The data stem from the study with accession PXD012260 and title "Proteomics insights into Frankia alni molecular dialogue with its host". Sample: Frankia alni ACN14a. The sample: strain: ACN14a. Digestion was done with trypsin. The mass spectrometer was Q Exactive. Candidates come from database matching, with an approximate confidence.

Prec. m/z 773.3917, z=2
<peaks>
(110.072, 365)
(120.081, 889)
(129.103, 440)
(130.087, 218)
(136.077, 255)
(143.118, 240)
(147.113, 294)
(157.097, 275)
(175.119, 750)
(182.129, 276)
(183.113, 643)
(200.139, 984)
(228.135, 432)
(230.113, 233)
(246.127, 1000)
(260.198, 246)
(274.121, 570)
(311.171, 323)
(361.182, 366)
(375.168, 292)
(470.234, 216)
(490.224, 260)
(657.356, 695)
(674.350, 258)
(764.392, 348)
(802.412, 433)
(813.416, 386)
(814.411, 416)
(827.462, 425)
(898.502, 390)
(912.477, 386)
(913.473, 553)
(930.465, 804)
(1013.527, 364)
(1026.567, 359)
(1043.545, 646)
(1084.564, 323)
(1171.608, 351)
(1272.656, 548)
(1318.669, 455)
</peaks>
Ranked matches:
1) C[Carbamidomethyl]LTQLQQALEGER [99%]
Modifications: carbamidomethylation on C1 | Precursor error: +4.6 ppm | Matched intensity: 37% | Bond coverage: 9 of 12 | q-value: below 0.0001 | Protein: Aldehyde dehydrogenase (FRAAL3552, Q0RJW5) | Position in protein: 83-95 | Taxon: Frankia alni | Order not fixed by the main ion series: C1-L2, A8-L9, G11-E12
Ions assigned: 175.119: y1, 361.182: y3, 490.224: y4, 674.350: y6, 802.412: y7, 930.465: y8, 1043.545: y9, 1171.608: y10, 1272.656: y11, 274.121: b2, 375.168: b3, 246.127: a2, 764.392: parent-H2O²⁺